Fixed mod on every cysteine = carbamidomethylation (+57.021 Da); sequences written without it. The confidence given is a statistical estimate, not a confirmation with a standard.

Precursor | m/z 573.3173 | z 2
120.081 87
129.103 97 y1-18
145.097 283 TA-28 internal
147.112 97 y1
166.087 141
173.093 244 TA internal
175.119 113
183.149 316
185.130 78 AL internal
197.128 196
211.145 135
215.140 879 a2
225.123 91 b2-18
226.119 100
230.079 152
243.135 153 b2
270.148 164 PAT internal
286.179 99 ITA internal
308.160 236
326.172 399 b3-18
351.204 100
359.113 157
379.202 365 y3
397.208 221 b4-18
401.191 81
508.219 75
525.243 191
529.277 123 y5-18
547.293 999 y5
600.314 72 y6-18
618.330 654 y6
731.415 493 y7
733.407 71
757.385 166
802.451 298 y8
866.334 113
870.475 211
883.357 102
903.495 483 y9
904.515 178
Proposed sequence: EITALAPATMK (confidence 99%)
Modified residues: none
Elemental formula: C50H88N12O16S
Calculated monoisotopic mass: 1144.6162 Da
Explained intensity: 68%
Backbone bonds with an ion: 7 of 10
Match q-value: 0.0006
Residues whose order the peaks leave open: E1-I2, P7-A8, T9-M10

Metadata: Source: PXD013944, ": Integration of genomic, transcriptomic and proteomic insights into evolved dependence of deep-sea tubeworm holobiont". Recorded for this sample: organism: Paraescarpia echinospica with endosymbiont; material: trophosome; setting: deep-sea cold seep. The proteins were cleaved with trypsin. MS used: LTQ Orbitrap.